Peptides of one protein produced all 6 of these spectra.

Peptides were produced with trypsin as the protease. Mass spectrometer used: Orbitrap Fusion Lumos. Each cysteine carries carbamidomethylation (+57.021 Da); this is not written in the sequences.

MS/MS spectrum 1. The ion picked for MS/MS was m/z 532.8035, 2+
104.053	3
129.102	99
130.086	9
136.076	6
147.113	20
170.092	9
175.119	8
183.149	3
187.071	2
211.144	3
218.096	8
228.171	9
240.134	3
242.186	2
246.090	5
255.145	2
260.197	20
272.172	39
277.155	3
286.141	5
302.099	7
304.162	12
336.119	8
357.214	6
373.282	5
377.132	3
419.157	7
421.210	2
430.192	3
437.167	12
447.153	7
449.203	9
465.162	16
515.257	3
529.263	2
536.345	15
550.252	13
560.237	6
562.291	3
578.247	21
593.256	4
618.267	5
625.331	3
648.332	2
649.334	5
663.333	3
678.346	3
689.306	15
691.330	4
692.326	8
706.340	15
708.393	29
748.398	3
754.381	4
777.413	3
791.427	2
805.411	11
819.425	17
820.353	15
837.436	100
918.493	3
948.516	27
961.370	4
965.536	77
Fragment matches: y1-H2O 129.10, y1-NH3 130.09, imm(Y) 136.08, y1 147.11, internal EG 187.07, b2-NH3 211.14, b2 228.17, y2-H2O 242.19, y2 260.20, internal YI 277.16, internal EGD 302.10, internal GDY 336.12, b3 357.21, y3 373.28, internal KEGD 430.19, internal GDYI 449.20, internal EGDY 465.16, b5 529.26, y4 536.35, b6 692.33, y6 708.39, a7 777.41, b7 805.41, y7-H2O 819.43, y7 837.44, b8 918.49, y8 965.54
What it could be:
#1 VKEGDYIIK | 99%

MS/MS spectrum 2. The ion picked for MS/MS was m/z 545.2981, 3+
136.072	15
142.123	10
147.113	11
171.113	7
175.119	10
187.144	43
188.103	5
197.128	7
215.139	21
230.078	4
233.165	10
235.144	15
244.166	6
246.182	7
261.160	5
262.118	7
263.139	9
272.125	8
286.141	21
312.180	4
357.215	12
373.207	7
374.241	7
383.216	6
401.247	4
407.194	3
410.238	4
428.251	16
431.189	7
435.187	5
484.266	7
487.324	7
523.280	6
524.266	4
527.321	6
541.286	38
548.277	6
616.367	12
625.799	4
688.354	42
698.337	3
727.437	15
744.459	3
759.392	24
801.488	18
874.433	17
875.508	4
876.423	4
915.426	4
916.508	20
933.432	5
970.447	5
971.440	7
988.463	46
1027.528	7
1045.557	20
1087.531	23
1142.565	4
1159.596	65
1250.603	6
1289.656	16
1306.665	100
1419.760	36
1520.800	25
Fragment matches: y1 147.11, a2 187.14, b2-H2O 197.13, b2 215.14, internal IF-CO 233.17, y4(2+) 244.17, y2 246.18, internal IF 261.16, internal FN 262.12, y3-NH3 357.22, y3 374.24, y7(2+) 401.25, internal GKEI 428.25, y4 487.32, y9(2+) 523.28, y5 616.37, y6-NH3 727.44, y6 744.46, y7 801.49, y8 916.51, y9 1045.56, y10-NH3 1142.57, y10 1159.60, y11 1306.67, y12 1419.76, y13 1520.80
What it could be:
#1 ITIFNEDGKEIQVK | 99%
Likely co-fragmented peptide: LGDVYVNDAFGTAHR, charge 3, m/z 545.60; its peaks: b2 171.11, y1 175.12, b3 286.14, y2 312.18, y3 383.22, y4 484.27, y5 541.29, y6 688.35, y7 759.39, y9 988.46, y10 1087.53

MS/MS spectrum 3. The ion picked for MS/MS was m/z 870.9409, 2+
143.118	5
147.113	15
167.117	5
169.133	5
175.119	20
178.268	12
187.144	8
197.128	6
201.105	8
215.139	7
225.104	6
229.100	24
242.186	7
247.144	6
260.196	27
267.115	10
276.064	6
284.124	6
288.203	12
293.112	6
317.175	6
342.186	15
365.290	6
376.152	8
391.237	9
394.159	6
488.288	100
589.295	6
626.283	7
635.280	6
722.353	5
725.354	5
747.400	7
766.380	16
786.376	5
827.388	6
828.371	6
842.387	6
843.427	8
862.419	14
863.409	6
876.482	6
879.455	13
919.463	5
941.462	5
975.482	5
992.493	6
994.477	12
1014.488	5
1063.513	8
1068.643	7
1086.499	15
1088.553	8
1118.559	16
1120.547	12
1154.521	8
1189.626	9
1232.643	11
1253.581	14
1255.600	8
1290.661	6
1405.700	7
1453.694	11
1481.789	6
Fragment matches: y1 147.11, y2-H2O 242.19, y2 260.20, internal PML 342.19, internal YET-H2O 376.15, y3 391.24, internal YET 394.16, y4 488.29, b5-H2O 635.28, y6 747.40, b6 766.38, y7 862.42, b7 879.46, y8 975.48, b8 994.48, b9 1154.52, y10 1189.63, b10 1253.58
What it could be:
#1 KMYETLIDCVPMLK | 99%

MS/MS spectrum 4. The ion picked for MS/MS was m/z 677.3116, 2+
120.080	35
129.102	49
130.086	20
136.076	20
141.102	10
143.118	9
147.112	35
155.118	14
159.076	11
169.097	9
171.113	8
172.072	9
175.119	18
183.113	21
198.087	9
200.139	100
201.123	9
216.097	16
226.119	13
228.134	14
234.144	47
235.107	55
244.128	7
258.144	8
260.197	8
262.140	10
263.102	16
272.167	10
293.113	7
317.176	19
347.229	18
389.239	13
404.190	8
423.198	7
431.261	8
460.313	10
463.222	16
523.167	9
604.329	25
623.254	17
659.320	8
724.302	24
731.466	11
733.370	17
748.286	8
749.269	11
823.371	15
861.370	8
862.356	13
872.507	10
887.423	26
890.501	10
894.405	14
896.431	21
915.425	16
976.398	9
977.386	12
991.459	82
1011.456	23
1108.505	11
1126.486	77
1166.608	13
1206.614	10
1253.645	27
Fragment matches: y1-H2O 129.10, y1-NH3 130.09, imm(Y) 136.08, y1 147.11, a2 200.14, b2 228.13, y2-H2O 258.14, y3 389.24, internal DDYE 523.17, y5 604.33, y6 733.37, y7 896.43, y8 1011.46, y9 1126.49
What it could be:
#1 NIDDYESQLEK | 99%

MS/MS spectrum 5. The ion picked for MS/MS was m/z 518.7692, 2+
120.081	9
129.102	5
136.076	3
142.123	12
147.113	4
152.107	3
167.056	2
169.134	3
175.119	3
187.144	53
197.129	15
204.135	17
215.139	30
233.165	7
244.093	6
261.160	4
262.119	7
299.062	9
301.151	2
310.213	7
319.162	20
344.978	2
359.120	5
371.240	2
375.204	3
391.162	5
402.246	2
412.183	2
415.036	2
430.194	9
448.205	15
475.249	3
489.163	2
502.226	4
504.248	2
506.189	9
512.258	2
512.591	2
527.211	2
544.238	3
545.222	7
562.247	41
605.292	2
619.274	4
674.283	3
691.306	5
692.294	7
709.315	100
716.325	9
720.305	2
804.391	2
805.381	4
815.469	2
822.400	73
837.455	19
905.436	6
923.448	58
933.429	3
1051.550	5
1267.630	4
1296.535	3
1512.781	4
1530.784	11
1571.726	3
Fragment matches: imm(F) 120.08, y1-H2O 129.10, y1 147.11, a2 187.14, b2-H2O 197.13, y2 204.14, b2 215.14, internal IF-CO 233.17, internal NE 244.09, internal IF 261.16, internal FN 262.12, y3-H2O 301.15, b3-H2O 310.21, y3 319.16, internal NED 359.12, internal IFN 375.20, internal FNE 391.16, y4-H2O 430.19, y4 448.21, internal IFNE 504.25, internal FNED 506.19, y5-H2O 544.24, y5-NH3 545.22, y5 562.25, y6-H2O 691.31, y6-NH3 692.29, y6 709.32, y7-H2O 804.39, y7 822.40, y8-H2O 905.44, y8 923.45
What it could be:
#1 ITIFNEDGK | 99%

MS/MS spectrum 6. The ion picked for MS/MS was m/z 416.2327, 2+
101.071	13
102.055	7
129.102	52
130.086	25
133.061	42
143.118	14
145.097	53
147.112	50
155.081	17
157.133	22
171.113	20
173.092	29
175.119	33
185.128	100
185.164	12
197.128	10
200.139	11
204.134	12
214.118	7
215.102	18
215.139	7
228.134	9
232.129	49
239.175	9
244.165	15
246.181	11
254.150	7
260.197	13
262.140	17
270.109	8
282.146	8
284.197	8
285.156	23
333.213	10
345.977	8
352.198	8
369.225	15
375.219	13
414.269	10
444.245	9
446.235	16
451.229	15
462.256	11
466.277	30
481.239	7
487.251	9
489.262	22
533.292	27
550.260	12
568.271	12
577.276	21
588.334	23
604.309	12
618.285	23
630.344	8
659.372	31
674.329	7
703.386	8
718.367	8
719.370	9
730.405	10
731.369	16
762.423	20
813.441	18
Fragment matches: a1 101.07, imm(E) 102.06, y1-H2O 129.10, y1-NH3 130.09, y1 147.11, y2 246.18, b3-NH3 282.15, y3 333.21, y7(2+) 352.20, y4-H2O 444.25, y4 462.26, b5-H2O 481.24, y5 533.29, b6-H2O 568.27
What it could be:
#1 QGLAESVK | 99%

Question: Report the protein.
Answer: cAMP-dependent protein kinase type II regulatory subunit (g.43130, A0A1B6ENV6, Cuerna arida).

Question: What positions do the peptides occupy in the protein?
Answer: QGLAESVK (114-121), VKEGDYIIK (146-154), KMYETLIDCVPMLK (237-250), ITIFNEDGK (295-303), ITIFNEDGKEIQVK (295-308), NIDDYESQLEK (361-371).

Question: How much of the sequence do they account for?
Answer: Out of 383 residues, 56; that is 15%.